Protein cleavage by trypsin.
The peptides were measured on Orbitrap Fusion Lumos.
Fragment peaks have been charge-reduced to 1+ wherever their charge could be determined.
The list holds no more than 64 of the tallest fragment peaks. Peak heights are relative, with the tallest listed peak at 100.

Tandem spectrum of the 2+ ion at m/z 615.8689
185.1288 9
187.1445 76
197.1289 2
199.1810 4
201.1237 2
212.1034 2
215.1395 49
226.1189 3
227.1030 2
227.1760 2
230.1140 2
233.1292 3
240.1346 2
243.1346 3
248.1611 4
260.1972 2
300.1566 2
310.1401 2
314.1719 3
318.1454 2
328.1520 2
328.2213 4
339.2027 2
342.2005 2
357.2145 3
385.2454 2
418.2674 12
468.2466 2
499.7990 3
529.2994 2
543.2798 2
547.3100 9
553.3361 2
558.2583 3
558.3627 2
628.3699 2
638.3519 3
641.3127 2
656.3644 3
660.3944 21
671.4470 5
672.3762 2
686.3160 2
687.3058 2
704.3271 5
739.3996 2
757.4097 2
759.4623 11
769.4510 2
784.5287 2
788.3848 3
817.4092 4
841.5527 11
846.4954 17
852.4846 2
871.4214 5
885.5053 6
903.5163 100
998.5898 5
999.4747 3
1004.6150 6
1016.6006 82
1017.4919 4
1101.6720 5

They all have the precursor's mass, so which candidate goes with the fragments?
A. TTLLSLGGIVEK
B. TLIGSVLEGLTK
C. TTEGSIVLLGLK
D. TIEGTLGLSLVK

B

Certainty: very high, 99%
Fragment annotation:
187.1445 a2
197.1289 b2-H2O
199.1810 internal LI-CO
215.1395 b2
227.1760 internal LI
243.1346 internal LE
248.1611 y2
300.1566 internal LEG
328.2213 b3
342.2005 internal VLE
357.2145 internal IGSV
385.2454 b4
418.2674 y4
499.7990 y10-H2O^2
529.2994 y5-H2O
547.3100 y5
553.3361 b6-H2O
660.3944 y6
759.4623 y7
846.4954 y8
852.4846 b9-H2O
885.5053 y9-H2O
903.5163 y9
998.5898 y10-H2O
1016.6006 y10